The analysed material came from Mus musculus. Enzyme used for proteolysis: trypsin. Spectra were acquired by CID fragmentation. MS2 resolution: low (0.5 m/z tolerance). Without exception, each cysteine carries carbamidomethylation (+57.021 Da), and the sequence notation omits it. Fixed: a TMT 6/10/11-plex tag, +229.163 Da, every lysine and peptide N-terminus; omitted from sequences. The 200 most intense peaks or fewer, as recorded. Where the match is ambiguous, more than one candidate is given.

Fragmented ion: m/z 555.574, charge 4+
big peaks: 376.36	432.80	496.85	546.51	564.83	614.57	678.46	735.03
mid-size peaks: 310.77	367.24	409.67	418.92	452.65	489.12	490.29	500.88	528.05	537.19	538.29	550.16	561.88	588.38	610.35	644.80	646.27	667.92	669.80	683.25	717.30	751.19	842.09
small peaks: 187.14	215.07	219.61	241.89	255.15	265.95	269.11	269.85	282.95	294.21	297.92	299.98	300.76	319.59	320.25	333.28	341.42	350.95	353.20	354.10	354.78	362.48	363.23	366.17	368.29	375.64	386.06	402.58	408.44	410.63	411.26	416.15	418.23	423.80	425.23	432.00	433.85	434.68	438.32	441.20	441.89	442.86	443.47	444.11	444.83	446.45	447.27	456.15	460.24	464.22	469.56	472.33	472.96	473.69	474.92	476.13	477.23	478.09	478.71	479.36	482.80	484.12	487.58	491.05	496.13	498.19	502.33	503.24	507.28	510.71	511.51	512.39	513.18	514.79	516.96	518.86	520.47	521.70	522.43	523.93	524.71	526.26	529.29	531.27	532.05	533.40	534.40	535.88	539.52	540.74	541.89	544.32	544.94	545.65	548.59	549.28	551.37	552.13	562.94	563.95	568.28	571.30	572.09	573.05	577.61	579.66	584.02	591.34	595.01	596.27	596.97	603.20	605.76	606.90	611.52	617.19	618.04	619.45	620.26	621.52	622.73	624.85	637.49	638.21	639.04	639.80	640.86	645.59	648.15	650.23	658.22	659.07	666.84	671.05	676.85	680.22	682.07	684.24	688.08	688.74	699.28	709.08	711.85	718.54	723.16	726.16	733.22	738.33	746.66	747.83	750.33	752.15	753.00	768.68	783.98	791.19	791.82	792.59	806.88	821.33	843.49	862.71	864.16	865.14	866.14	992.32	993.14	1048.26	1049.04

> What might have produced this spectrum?
HAVTLLQVQDCHVLK (99%)

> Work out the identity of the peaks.
  310.77 b4-H2O++
  367.24 b1
  368.29 b1 isotope
  376.36 y1 or b5++
  432.80 b6++
  438.32 b2
  452.65 y9+++
  490.29 y10+++
  496.85 b7++
  500.88 y6++
  537.19 b3
  546.51 b8++
  564.83 y7++
  588.38 y3
  610.35 b9++ or a4
  614.57 y8++
  638.21 b4
  639.04 b4 isotope
  667.92 b10++
  669.80 y9-NH3++ or y9-H2O++
  678.46 y9++
  735.03 y10++
  751.19 b5
  752.15 b5 isotope
  842.09 y12++

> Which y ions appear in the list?
y3, y6, y7, y8, y9, y10 and y12.

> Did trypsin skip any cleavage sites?
Missed cleavages: none.

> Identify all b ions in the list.
b1, b2, b3, b4, b5, b6, b7, b8 and b10.

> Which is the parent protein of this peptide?
Large ribosomal subunit protein uL3m (Mrpl3, Q99N95), residues 117 to 131.